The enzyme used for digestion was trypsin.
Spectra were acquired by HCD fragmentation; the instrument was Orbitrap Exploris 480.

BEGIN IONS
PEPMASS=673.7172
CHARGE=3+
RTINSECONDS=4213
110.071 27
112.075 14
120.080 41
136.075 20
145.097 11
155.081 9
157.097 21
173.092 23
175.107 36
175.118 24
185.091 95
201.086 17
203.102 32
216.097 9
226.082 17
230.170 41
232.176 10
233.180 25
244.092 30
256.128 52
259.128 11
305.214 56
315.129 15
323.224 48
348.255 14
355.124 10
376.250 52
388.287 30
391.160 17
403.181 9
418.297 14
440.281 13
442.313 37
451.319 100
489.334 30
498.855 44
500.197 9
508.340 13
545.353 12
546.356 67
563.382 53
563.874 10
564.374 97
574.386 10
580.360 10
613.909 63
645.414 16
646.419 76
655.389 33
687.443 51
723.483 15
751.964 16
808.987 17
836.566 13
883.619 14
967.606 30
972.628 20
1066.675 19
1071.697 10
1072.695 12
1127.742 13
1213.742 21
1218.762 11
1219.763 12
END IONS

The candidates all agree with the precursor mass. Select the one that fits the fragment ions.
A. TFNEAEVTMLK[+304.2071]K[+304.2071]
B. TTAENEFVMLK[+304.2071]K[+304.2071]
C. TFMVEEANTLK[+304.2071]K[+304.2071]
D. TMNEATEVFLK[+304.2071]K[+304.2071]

The answer is B, TTAENEFVMLK[+304.2071]K[+304.2071]. The b and y ions that match come to 6 for A, 12 for B, 4 for C and 4 for D.

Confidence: 99%
Peak assignments: y1 +K[+304.2071] 451.32, y2 +K[+304.2071] 883.62, y2²⁺ 442.31, y3²⁺ +L 498.86, y4 +M 1127.74, y4²⁺ 564.37, y5²⁺ +V 613.91, y6²⁺ +F 687.44, y7²⁺ +E 751.96, y8²⁺ +N 808.99, b2 +TT 203.10, b4 +AE 403.18, b2-H2O 185.09, b3-H2O 256.13, b5-NH3 500.20, a2 175.11, TA-CO internal 145.10, TA-H2O internal 155.08, TA internal 173.09, AE internal 201.09, EN-CO internal 216.10, EN-H2O internal 226.08, EN internal 244.09, AEN internal 315.13, NEF internal 391.16, F immonium 120.08, tag ion 305.21